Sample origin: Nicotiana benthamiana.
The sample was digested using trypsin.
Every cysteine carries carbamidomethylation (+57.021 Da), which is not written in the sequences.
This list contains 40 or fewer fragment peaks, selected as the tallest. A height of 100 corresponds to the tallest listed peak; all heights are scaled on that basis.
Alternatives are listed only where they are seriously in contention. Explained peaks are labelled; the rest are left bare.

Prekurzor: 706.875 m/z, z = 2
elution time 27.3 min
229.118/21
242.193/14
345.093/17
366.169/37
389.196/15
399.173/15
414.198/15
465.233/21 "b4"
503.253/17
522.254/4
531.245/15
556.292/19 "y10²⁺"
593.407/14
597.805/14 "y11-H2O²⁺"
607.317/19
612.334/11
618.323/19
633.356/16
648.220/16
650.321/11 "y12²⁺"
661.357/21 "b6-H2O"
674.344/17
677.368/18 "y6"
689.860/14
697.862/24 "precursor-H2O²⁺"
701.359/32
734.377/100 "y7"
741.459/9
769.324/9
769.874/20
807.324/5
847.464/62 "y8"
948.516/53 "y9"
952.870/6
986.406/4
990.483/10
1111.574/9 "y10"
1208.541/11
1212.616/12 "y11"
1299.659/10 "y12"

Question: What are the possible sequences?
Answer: ISTYTIGPFQSAK (99%)

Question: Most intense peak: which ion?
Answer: The signal at m/z 734.377 is annotated y7: the last 7 residues (GPFQSAK), charge 1+.

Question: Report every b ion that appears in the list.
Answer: b4.

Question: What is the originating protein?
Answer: Heat shock 70 kDa protein 15-like (LOC104241652, A0A1U7XZ34, Nicotiana sylvestris), residues 138 to 150 (other genes whose proteins hold it: 4).